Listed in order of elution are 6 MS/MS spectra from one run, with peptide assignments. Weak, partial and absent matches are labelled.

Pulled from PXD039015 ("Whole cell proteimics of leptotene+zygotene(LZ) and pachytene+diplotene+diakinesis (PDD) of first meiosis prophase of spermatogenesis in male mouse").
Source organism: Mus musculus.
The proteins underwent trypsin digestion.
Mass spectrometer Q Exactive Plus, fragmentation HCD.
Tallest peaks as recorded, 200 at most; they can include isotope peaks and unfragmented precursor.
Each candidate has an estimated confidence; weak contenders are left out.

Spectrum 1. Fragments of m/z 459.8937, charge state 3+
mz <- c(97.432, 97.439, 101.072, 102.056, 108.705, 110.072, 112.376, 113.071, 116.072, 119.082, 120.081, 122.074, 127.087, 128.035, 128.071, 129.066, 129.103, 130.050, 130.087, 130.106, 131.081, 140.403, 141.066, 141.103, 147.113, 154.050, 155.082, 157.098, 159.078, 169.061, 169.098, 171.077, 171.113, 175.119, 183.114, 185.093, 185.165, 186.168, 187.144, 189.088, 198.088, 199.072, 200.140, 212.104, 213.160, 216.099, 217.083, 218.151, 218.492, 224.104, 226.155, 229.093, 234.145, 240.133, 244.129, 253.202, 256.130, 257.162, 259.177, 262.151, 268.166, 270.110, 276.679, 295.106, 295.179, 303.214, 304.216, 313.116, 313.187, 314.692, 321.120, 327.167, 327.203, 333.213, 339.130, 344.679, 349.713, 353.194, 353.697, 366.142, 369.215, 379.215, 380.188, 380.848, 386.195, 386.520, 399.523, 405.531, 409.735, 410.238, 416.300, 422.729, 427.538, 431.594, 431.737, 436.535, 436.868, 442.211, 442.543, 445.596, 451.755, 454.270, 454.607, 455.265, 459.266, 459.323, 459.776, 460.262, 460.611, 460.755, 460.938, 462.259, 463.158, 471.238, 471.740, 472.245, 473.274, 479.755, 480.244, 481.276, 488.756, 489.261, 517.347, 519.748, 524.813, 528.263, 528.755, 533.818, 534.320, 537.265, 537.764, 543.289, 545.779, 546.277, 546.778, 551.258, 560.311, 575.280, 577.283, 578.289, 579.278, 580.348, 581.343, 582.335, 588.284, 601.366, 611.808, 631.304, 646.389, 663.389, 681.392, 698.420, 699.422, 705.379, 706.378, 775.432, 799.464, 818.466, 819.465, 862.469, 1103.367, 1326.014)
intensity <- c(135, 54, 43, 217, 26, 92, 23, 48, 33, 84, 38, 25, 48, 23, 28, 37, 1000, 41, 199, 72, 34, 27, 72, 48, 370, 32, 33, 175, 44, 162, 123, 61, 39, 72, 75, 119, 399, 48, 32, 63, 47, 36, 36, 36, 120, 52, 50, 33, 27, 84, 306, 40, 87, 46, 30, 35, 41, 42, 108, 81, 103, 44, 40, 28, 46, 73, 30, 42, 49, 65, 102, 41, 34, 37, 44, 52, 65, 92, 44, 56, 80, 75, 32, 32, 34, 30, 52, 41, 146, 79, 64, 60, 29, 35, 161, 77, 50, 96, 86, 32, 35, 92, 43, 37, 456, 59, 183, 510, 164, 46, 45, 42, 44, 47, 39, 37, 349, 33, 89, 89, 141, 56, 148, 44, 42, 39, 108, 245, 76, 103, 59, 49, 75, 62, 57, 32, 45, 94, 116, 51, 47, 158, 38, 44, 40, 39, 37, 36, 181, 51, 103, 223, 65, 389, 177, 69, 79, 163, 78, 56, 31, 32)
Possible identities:
* EGTNNSEETLRK (confident, 99%)
Explained intensity: 27%; Bond coverage: 9 of 11; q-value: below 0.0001; Organism: Mus musculus; Precursor neutral mass: 1376.659 Da
What each peak is: y1+ at 147.11, y2+ at 303.21, y3+ at 416.30, y4+ at 517.35, y4++ at 259.18, y5+ at 646.39, y6+ at 775.43, y7+ at 862.47, y7++ at 431.74, y8++ at 488.76, y9++ at 545.78, y1-H2O+ at 129.10, y1-NH3+ at 130.09, y3-NH3++ at 200.14, y5-H2O++ at 314.69, y6-H2O++ at 379.22, y7-H2O++ at 422.73, y8-H2O++ at 479.76, y8-NH3++ at 480.24, y9-NH3++ at 537.27, b2-H2O+ at 169.06, b3-H2O+ at 270.11, a1+ at 102.06, a2+ at 159.08, y1-H2O+ iso1 at 130.11, y2+ iso1 at 304.22, y8++ iso1 at 489.26, y9-NH3++ iso1 at 537.76, y9++ iso1 at 546.28, y9++ iso2 at 546.78
Apparently also in the isolation window: SPKPAVTPKPSAAK (3+, m/z 460.28): b2+ at 185.09, y2+ at 218.15, b3+ at 313.19, b4+ at 410.24, y5+ at 473.27, b5+ at 481.28, b6+ at 580.35, y6+ at 601.37, b7+ at 681.39, y7+ at 698.42, y8+ at 799.46

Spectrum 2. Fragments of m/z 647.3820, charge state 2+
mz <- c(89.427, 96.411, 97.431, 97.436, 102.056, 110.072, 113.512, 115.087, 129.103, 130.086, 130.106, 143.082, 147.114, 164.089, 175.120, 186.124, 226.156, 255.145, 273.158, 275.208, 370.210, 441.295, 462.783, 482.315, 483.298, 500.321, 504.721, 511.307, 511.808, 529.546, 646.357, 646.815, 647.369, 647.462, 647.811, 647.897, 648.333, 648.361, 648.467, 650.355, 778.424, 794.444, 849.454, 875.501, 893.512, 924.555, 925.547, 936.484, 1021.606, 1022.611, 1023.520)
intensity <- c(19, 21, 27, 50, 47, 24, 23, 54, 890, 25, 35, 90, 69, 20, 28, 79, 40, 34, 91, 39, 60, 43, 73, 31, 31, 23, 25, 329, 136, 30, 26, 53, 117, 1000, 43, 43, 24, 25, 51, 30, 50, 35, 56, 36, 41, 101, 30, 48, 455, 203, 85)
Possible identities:
* SGKPPLVDQPKK (fairly confident, 90%)
Explained intensity: 55%; Bond coverage: 5 of 11; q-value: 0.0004; Organism: Mus musculus; Precursor neutral mass: 1292.749 Da
What each peak is: y1+ at 147.11, y2+ at 275.21, y4+ at 500.32, y8+ at 924.56, y8++ at 462.78, y9+ at 1021.61, y9++ at 511.31, b3+ at 273.16, b4+ at 370.21, b8+ at 794.44, y1-H2O+ at 129.10, y1-NH3+ at 130.09, y4-NH3+ at 483.30, b3-H2O+ at 255.15, GK internal at 186.12, KP internal at 226.16, PPLVDQ internal at 650.36, y1-H2O+ iso1 at 130.11, y9++ iso1 at 511.81, y9+ iso1 at 1022.61

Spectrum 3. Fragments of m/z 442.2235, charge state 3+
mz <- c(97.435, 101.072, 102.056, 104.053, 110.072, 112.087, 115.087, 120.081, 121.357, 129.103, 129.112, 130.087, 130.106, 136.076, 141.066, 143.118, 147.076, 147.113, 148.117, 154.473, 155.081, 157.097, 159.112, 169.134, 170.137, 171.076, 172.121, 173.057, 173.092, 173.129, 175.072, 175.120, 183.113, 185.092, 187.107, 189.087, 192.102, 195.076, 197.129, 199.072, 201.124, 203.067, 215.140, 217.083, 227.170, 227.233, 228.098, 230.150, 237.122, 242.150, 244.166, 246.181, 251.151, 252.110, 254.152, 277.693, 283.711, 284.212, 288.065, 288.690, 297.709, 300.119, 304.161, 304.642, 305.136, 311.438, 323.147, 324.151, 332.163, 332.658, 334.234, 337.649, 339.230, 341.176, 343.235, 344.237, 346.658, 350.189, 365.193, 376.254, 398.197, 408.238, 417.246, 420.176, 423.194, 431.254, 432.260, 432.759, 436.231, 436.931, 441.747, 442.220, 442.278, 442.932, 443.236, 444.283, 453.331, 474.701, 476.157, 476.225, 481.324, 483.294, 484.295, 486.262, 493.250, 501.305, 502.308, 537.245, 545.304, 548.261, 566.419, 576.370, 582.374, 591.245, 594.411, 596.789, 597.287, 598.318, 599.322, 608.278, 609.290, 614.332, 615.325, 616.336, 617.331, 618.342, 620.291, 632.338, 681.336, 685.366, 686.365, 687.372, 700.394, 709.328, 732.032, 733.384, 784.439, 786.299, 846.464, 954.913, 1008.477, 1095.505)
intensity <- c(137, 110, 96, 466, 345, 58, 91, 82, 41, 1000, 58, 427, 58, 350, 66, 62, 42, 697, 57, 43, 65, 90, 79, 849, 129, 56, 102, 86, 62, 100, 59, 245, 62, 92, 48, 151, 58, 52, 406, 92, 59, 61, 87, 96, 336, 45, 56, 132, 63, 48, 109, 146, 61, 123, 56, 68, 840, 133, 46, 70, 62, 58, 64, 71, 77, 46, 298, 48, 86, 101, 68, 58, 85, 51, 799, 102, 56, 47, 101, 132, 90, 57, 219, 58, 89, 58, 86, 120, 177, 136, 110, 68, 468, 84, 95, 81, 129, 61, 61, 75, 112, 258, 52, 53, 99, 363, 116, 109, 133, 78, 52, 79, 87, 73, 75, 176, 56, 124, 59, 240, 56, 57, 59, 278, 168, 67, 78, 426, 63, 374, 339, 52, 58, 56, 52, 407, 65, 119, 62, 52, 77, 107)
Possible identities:
* ANHLGDTDGTPVK (confident, 99%)
Explained intensity: 34%; Bond coverage: 10 of 12; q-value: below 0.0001; Organism: Mus musculus; Precursor neutral mass: 1323.649 Da
What each peak is: y1+ at 147.11, y2+ at 246.18, y3+ at 343.24, y3++ at 172.12, y4+ at 444.28, y5+ at 501.31, y5++ at 251.15, y6+ at 616.34, b3+ at 323.15, b4+ at 436.23, b5+ at 493.25, b6+ at 608.28, b6++ at 304.64, b7+ at 709.33, y1-H2O+ at 129.10, y1-NH3+ at 130.09, y5-H2O+ at 483.29, y5-H2O++ at 242.15, y6-H2O+ at 598.32, y7-H2O++ at 350.19, b3-H2O+ at 305.14, b5-NH3+ at 476.23, b6-NH3+ at 591.25, b7-NH3++ at 346.66, a4+ at 408.24, a7+ at 681.34, precursor+++ at 442.22, NHL internal at 365.19, imm. H at 110.07, y1-H2O+ iso1 at 130.11, y1+ iso1 at 148.12, b3+ iso1 at 324.15, y3+ iso1 at 344.24, y5-H2O+ iso1 at 484.30, y5+ iso1 at 502.31, y6-H2O+ iso1 at 599.32
Apparently also in the isolation window: RKPVLTSQLER (3+, m/z 442.94): y1+ at 175.12, y2+ at 304.16, y3+ at 417.25, b4+ at 481.32, y4+ at 545.30, b5+ at 594.41, y5+ at 632.34, y6+ at 733.38, y7+ at 846.46

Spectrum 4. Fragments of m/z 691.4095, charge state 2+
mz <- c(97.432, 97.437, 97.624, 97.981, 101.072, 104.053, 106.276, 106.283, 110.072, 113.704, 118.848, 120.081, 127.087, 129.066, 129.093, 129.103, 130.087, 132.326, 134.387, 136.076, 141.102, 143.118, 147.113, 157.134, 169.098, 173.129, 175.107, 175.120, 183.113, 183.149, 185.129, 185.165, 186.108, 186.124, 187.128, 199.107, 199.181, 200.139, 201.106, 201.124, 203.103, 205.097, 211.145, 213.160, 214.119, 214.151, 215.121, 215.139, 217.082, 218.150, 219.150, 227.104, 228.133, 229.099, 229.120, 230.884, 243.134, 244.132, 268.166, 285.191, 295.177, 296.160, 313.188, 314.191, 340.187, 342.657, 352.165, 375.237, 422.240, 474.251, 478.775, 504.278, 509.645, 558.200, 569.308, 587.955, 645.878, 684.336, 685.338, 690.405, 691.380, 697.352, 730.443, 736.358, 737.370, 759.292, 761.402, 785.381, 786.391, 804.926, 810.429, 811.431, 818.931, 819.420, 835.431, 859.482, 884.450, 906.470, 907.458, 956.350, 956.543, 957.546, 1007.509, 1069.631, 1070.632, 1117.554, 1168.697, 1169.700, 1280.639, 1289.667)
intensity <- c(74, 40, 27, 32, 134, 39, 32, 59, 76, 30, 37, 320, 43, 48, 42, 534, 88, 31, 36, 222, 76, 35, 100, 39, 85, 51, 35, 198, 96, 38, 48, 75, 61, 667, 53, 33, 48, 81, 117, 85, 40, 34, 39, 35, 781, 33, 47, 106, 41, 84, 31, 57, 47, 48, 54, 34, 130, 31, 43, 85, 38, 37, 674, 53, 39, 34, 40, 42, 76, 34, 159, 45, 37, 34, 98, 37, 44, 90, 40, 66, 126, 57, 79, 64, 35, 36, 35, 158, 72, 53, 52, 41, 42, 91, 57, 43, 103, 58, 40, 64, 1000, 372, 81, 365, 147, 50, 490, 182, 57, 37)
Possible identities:
* NVVLPELIELSR (confident, 99%)
Explained intensity: 55%; Bond coverage: 8 of 11; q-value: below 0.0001; Organism: Mus musculus; Precursor neutral mass: 1380.804 Da
What each peak is: y1+ at 175.12, y3+ at 375.24, y4+ at 504.28, y6+ at 730.44, y7+ at 859.48, y8+ at 956.54, y8++ at 478.78, y9+ at 1069.63, y10+ at 1168.70, b2+ at 214.12, b3+ at 313.19, b3-H2O+ at 295.18, b3-NH3+ at 296.16, a2+ at 186.12, a3+ at 285.19, LS-CO internal at 173.13, LS-H2O internal at 183.11, LP-CO internal at 183.15, VL-CO internal at 185.17, PE-CO internal at 199.11, LS internal at 201.12, LP internal at 211.15, VL internal at 213.16, EL-CO internal at 215.14, PE internal at 227.10, EL internal at 243.13, LPE internal at 340.19, a2+ iso1 at 187.13, b2+ iso1 at 215.12, b3+ iso1 at 314.19, y8+ iso1 at 957.55, y9+ iso1 at 1070.63, y10+ iso1 at 1169.70

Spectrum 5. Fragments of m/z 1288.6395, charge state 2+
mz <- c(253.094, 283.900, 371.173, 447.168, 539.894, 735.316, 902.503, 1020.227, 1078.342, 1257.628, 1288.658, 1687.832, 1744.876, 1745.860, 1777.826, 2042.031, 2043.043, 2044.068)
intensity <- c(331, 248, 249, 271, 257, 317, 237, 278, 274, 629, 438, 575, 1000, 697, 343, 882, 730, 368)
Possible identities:
* QFGMAPSIGPVSFPEAQEGLMGIGR (tentative, 60%)
Precursor neutral mass: 2575.264 Da
What each peak is: y12+ at 1257.63, y16+ at 1687.83, y17+ at 1744.88, y20+ at 2042.03, b4-NH3+ at 447.17, y20+ iso1 at 2043.04

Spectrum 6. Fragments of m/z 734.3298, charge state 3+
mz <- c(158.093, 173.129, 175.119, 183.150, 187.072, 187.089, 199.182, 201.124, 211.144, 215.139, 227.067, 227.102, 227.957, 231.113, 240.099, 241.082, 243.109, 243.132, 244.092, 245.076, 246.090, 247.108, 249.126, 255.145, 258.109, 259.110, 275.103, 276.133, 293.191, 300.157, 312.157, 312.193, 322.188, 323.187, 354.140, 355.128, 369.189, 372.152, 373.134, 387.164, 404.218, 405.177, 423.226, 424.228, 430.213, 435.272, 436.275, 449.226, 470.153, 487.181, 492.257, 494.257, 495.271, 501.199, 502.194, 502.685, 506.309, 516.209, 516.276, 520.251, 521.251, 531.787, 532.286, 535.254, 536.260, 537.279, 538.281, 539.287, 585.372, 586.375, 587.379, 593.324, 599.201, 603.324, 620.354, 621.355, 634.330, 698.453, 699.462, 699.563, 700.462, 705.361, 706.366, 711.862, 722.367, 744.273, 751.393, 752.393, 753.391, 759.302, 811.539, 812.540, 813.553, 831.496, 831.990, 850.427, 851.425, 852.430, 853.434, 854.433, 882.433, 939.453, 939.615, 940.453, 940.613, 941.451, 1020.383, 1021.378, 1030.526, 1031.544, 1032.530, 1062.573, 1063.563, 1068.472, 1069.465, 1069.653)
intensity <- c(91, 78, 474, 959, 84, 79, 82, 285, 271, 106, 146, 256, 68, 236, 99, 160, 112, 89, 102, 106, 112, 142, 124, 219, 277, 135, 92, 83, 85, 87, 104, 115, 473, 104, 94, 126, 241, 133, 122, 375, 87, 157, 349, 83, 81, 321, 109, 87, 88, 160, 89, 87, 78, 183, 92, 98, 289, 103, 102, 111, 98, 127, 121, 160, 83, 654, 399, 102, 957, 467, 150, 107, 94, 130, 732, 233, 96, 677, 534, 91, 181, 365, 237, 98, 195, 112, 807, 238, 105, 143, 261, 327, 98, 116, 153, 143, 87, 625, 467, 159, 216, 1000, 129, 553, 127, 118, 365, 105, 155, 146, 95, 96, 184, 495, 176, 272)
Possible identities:
* EFQENQEDIEGMMNAIFR (fairly confident, 90%)
* EQFENQEDIEGMMNAIFR (doubtful, 10%)
Two adjacent residues could be the other way round.
Explained intensity: 32%; Bond coverage: 10 of 17; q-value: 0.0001; Organism: Mus musculus; Precursor neutral mass: 2199.968 Da
What each peak is, assuming the first: y1+ at 175.12, y2+ at 322.19, y3+ at 435.27, y4+ at 506.31, y5+ at 620.35, y6+ at 751.39, y7+ at 882.43, y8+ at 939.45, b3+ at 405.18, b8+ at 1020.38, y1-NH3+ at 158.09, y5-NH3+ at 603.32, b3-H2O+ at 387.16, b4-H2O+ at 516.21, b6-NH3+ at 759.30, a2+ at 249.13, IEG internal at 300.16, QEN-H2O internal at 354.14, QED-H2O internal at 355.13, QEN internal at 372.15, QED internal at 373.13, MNAI internal at 430.21, NQED internal at 487.18, y3+ iso1 at 436.28, y5+ iso1 at 621.36, y6+ iso1 at 752.39, y6+ iso2 at 753.39, y8+ iso1 at 940.45, y8+ iso2 at 941.45, b8+ iso1 at 1021.38